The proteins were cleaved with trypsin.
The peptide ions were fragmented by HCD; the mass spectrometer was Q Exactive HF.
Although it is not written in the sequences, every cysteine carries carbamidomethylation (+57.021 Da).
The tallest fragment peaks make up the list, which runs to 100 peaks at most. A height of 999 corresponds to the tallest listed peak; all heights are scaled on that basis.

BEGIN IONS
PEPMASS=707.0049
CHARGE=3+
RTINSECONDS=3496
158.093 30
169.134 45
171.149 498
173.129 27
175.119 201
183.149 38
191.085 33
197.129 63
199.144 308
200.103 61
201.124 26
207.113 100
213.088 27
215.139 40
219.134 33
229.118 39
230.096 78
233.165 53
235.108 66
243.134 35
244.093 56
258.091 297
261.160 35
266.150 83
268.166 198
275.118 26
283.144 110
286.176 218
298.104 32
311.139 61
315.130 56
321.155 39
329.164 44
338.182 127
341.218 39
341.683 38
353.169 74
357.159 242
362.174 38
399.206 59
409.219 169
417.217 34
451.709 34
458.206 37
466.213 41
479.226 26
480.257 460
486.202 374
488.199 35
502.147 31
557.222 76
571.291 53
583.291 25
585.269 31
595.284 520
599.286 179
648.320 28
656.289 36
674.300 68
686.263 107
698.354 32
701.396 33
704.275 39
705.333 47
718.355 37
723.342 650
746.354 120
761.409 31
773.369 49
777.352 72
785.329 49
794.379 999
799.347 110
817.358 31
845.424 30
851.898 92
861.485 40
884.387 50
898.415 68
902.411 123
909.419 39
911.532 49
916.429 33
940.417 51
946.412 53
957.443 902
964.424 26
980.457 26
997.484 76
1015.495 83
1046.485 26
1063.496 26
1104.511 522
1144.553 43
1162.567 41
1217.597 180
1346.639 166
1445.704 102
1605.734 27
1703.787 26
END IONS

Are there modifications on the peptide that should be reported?
No modification to report.

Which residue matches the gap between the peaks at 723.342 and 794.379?
The interval measures 71.037 and matches alanine (A), residue mass 71.037.

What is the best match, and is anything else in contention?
{"VVSMPCVELFYAQDAAYR": "99%"}

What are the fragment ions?
y7 794.379
y8 957.443
y6 723.342
y9 1104.511
y5 595.284
a2 171.149
y4 480.257
int PCVE 486.202
b2 199.144
int PC 258.091
int PCV 357.159
b3 286.176
y1 175.119
b3-H2O 268.166
y10 1217.597
int PCVEL 599.286
y3 409.219
y11 1346.639
y2 338.182
b8 902.411
int PCVELF 746.354
int FY-CO 283.144
y12 1445.704
int YA-CO 207.113
y14²⁺ 851.898
b9 1015.495
int PC-CO 230.096
b9-H2O 997.484
y6-H2O²⁺ 353.169
y7-NH3 777.352
b6 674.300
int YA 235.108
int FY 311.139
int AQ 200.103
b4-H2O 399.206
int AQD 315.130
int QD 244.093
int LF-CO 233.165
y8-NH3 940.417
b7 773.369
y6-H2O 705.333
b10-H2O 1144.553
b10 1162.567
int EL-CO 215.139
y2-NH3 321.155
int VE 229.118
y6²⁺ 362.174
b6-H2O 656.289
int MPCV 488.199
int EL 243.134
int LF 261.160
b4 417.217
y1-NH3 158.093
y13 1605.734
y8²⁺ 479.226
int VE-CO 201.124

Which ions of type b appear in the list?
b2, b3, b4, b6, b7, b8, b9 and b10.

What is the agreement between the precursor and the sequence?
By calculation the m/z is 707.0044, which means an error of +0.7 ppm.

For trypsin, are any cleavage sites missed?
No site was missed.

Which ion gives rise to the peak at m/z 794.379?
m/z 794.379 is labelled y7, which refers to the last 7 residues (AQDAAYR), charge 1+.